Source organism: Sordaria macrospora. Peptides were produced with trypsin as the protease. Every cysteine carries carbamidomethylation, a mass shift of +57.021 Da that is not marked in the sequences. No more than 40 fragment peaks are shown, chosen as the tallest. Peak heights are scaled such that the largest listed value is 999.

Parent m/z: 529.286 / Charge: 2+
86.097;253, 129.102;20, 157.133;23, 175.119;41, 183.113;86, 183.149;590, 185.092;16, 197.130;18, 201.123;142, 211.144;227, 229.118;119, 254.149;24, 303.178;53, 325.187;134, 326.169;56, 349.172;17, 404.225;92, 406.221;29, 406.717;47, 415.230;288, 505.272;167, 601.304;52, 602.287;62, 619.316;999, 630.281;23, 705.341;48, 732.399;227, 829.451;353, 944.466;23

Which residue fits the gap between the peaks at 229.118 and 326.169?
The difference is 97.051, which corresponds to proline (P), residue mass 97.053.

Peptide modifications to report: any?
No, nothing to report.

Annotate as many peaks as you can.
y1 (175.12); y3 (303.18); y4 (404.23); y5 (505.27); y6 (619.32); y7 (732.40); y8 (829.45); y8^2+ (415.23); b2 (229.12); b3 (326.17); y6-18 (601.30); y6-17 (602.29); y8-18^2+ (406.22); y8-17^2+ (406.72); a2 (201.12); internal-PI-28 (183.15); internal-PI (211.14); internal-PIN (325.19); imm(L/I) (86.10)

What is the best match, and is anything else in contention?
LDPINTTGAR
Estimated confidence: confident